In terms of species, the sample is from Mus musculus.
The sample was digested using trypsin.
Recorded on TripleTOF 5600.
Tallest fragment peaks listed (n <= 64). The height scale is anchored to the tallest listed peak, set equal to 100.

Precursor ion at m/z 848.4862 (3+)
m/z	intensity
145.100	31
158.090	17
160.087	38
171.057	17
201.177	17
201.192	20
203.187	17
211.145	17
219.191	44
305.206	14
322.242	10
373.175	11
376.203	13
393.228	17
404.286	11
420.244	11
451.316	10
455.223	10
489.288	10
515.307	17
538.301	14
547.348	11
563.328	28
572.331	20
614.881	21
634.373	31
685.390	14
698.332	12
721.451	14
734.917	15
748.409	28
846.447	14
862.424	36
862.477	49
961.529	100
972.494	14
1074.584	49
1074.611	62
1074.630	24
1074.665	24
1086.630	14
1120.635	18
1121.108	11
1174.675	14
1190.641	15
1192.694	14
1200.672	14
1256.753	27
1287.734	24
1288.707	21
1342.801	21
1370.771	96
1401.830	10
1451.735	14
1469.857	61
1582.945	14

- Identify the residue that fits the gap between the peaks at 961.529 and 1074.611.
  The gap is 113.082, which matches leucine or isoleucine (L/I), residue mass 113.084.

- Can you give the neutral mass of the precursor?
  Applying (m/z − 1.00728) × 3 yields 2542.437 Da.

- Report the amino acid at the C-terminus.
  The residue is arginine (R).

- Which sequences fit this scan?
  (+304.21)-K(+304.21)EYGGLNVLVNNAGIAFR
How sure: 0.99
Close rivals: none close

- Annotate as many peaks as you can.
  158.090: y1-NH3
376.203: y3-NH3
393.228: y3
489.288: y4-NH3
515.307: b3++
563.328: y5
572.331: b5++
634.373: y6
748.409: y7
961.529: y9
1074.611: y10
1086.630: b4
1256.753: b6
1287.734: y12
1342.801: a7
1370.771: b7
1469.857: b8
1582.945: b9